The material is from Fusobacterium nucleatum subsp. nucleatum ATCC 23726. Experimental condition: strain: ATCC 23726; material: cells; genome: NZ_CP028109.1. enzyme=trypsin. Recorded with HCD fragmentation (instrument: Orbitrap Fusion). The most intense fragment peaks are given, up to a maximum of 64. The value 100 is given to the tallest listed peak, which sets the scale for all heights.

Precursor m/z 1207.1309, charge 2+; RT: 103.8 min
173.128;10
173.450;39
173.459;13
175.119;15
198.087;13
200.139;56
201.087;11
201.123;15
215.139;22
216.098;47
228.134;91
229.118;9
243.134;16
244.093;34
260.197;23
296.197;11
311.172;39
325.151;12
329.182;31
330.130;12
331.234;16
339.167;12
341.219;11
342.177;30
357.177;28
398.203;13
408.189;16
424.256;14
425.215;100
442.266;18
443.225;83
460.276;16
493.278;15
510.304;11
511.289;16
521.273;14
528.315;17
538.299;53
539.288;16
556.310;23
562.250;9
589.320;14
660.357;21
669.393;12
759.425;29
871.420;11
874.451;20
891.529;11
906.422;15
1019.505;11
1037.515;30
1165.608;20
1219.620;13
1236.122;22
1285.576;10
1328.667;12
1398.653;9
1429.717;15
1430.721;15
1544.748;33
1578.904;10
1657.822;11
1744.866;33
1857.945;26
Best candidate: NLNTIISIDTYKYDVAEEAIK
Confidence: very strong
Explained intensity: 73%
Cleavages seen: 18 of 20
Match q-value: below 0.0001
Taxon: Fusobacterium nucleatum
Marked peaks:
- 173.128: int IS-28
- 198.087: int NT-18
- 200.139: a2
- 201.087: int AE
- 201.123: int IS
- 215.139: int TI
- 216.098: int NT
- 228.134: b2
- 229.118: int ID
- 260.197: y2
- 311.172: int LNT-18
- 325.151: b3-17
- 329.182: int LNT
- 330.130: int AEE
- 331.234: y3
- 342.177: b3
- 425.215: b4-18
- 442.266: y4-18
- 443.225: b4
- 460.276: y4
- 528.315: a5
- 538.299: b5-18
- 539.288: b5-17
- 556.310: b5
- 589.320: y5
- 660.357: y6
- 669.393: b6
- 759.425: y7
- 874.451: y8
- 1019.505: y9-18
- 1037.515: y9
- 1165.608: y10
- 1328.667: y11
- 1429.717: y12
- 1430.721: y12 M+1
- 1544.748: y13
- 1657.822: y14
- 1744.866: y15
- 1857.945: y16